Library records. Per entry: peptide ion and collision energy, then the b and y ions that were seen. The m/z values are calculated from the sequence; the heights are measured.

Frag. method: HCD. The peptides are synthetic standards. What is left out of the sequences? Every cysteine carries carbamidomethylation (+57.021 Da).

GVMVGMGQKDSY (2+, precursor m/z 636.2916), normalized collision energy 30
[157.097, 0.190] "b2"
[182.081, 0.480] "y1"
[269.113, 0.130] "y2"
[288.138, 0.940] "b3"
[387.206, 0.120] "b4"
[414.681, 0.020] "y7++"
[444.228, 0.050] "b5"
[492.726, 0.060] "y9++"
[502.239, 0.070] "b10++"
[512.235, 0.230] "y4"
[558.247, 0.050] "y10++"
[575.268, 0.030] "b6"
[640.294, 0.060] "y5"
[697.315, 0.360] "y6"
[828.356, 0.170] "y7"
[885.377, 1.000] "y8"
[984.445, 0.330] "y9"
[1003.470, 0.090] "b10"
[1090.502, 0.080] "b11"
[1115.486, 0.110] "y10"

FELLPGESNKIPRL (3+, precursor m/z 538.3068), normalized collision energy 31
[277.118, 0.310] "b2"
[385.256, 0.100] "y3"
[390.202, 0.110] "b3"
[498.340, 0.030] "y4"
[507.291, 0.040] "y9++"
[555.817, 1.000] "y10++"
[612.359, 0.170] "y11++"
[626.435, 0.030] "y5"
[668.901, 0.120] "y12++"
[733.422, 0.040] "y13++"
[827.510, 0.020] "y7"
[1013.574, 0.020] "y9"
[1110.627, 0.050] "y10"

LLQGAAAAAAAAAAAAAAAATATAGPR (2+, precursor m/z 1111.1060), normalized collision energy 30
[175.119, 0.050] "y1"
[227.175, 0.030] "b2"
[272.172, 0.060] "y2"
[329.193, 0.170] "y3"
[355.234, 0.050] "b3"
[400.230, 0.040] "y4"
[483.293, 0.130] "b5"
[501.278, 0.150] "y5"
[554.330, 0.190] "b6"
[572.315, 0.170] "y6"
[625.367, 0.290] "b7"
[673.363, 0.220] "y7"
[696.404, 0.380] "b8"
[744.400, 0.290] "y8"
[767.441, 0.530] "b9"
[815.437, 0.410] "y9"
[838.478, 0.580] "b10"
[886.474, 0.510] "y10"
[909.515, 0.530] "b11"
[957.511, 0.730] "y11"
[980.552, 0.520] "b12"
[1028.548, 0.850] "y12"
[1051.589, 0.350] "b13"
[1099.585, 0.910] "y13"
[1122.627, 0.310] "b14"
[1170.623, 0.940] "y14"
[1193.664, 0.150] "b15"
[1241.660, 1.000] "y15"
[1264.701, 0.110] "b16"
[1312.697, 0.940] "y16"
[1383.734, 0.820] "y17"
[1454.771, 0.700] "y18"
[1525.808, 0.500] "y19"
[1596.845, 0.400] "y20"
[1667.882, 0.240] "y21"
[1738.919, 0.170] "y22"

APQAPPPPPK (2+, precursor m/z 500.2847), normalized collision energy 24
[147.113, 0.020] "y1"
[169.097, 0.120] "b2"
[244.166, 0.050] "y2"
[297.156, 0.190] "b3"
[316.692, 0.080] "y6++"
[341.218, 0.070] "y3"
[368.193, 0.570] "b4"
[416.240, 0.070] "y8++"
[438.271, 0.150] "y4"
[464.766, 0.760] "y9++"
[535.324, 0.100] "y5"
[562.298, 0.030] "b6"
[632.377, 1.000] "y6"
[659.351, 0.050] "b7"
[703.414, 0.360] "y7"
[756.404, 0.030] "b8"
[831.472, 0.250] "y8"
[928.525, 0.010] "y9"

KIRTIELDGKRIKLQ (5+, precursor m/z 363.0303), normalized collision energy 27
[147.076, 0.170] "y1"
[250.171, 0.020] "b4++"
[260.160, 0.050] "y2"
[281.524, 1.000] "y7+++"
[306.713, 0.100] "b5++"
[319.866, 0.020] "y8+++"
[329.224, 0.050] "y5++"
[357.561, 0.030] "y9+++"
[371.235, 0.220] "b6++"
[388.255, 0.030] "y3"
[393.271, 0.040] "y6++"
[398.287, 0.020] "b3"
[421.782, 0.380] "y7++"
[427.777, 0.050] "b7++"
[475.296, 0.030] "b12+++"
[479.296, 0.310] "y8++"
[485.290, 0.080] "b8++"
[501.340, 0.010] "y4"
[523.986, 0.020] "y13+++"
[535.838, 0.100] "y9++"
[600.359, 0.060] "y10++"
[612.419, 0.020] "b5"
[741.462, 0.040] "b6"

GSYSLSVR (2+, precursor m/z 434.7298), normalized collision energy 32
[145.061, 0.080] "b2"
[175.119, 0.260] "y1"
[274.187, 0.040] "y2"
[308.124, 0.010] "b3"
[361.219, 0.320] "y3"
[362.703, 0.010] "y6++"
[395.156, 0.010] "b4"
[474.303, 0.410] "y4"
[561.336, 1.000] "y5"
[724.399, 0.300] "y6"

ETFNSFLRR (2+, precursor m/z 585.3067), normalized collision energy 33
[175.119, 0.860] "y1"
[231.098, 0.220] "b2"
[296.190, 0.020] "y4++"
[331.220, 0.030] "y2"
[339.706, 0.070] "y5++"
[378.166, 0.020] "b3"
[396.727, 0.120] "y6++"
[444.304, 0.040] "y3"
[470.262, 0.340] "y7++"
[492.209, 0.030] "b4"
[520.785, 1.000] "y8++"
[579.241, 0.030] "b5"
[591.373, 0.090] "y4"
[678.405, 0.140] "y5"
[792.448, 0.130] "y6"
[939.516, 0.080] "y7"
[995.495, 0.280] "b8"